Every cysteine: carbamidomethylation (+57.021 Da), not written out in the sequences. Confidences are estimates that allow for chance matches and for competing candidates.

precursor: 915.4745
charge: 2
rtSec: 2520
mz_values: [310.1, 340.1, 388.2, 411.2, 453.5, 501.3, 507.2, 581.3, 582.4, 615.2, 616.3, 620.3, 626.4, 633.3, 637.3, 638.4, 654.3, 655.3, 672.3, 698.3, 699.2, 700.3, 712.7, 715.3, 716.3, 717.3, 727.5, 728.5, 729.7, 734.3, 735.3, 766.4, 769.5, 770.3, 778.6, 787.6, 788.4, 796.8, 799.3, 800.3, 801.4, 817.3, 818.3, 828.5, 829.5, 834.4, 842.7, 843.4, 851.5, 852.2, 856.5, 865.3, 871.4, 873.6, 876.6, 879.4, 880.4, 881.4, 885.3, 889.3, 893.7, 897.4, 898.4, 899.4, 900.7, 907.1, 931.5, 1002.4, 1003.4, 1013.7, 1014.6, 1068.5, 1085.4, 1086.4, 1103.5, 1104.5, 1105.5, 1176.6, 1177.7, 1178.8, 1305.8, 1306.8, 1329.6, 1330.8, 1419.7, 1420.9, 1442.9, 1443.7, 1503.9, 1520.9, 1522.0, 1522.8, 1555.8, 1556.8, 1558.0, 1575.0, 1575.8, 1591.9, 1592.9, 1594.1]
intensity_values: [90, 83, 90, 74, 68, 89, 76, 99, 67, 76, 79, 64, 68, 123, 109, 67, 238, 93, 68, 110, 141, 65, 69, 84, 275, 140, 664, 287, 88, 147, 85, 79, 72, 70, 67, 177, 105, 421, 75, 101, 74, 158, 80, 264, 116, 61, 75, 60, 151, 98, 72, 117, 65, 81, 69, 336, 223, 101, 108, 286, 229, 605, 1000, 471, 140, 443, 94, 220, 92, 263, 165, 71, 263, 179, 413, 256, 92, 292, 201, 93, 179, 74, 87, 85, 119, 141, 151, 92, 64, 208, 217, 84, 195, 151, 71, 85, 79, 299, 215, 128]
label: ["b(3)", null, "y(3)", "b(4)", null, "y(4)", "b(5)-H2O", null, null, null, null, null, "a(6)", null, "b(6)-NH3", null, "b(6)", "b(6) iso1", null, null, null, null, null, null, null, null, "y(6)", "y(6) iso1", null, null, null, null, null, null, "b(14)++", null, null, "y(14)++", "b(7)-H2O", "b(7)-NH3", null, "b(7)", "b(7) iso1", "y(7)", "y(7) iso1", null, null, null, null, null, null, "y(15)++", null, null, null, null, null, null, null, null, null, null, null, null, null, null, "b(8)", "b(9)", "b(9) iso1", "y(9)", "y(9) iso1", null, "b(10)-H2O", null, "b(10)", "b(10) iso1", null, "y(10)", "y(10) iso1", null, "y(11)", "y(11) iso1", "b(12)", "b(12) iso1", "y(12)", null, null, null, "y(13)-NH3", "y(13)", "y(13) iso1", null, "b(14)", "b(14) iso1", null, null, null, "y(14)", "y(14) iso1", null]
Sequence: THATNEYNATPEILKK - 0.99
Molecular formula: C80H128N22O27 | Share of listed intensity explained: 47% | From protein: Phosphoglycerol transferase MdoB-like AlkP superfamily enzyme (HNR31_000223, A0A7W0BWI9) | Protein's organism: Thermaerobacillus caldiproteolyticus | Peptide ends: one end was not made by the enzyme | Stretches of unproven order: P11-E12

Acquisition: The analysed material came from Thermaerobacillus caldiproteolyticus. Enzyme used for proteolysis: trypsin. The mass spectrometer used was LTQ Orbitrap Elite, with CID as the fragmentation method. The fragment scans are low resolution (about ±0.5 m/z).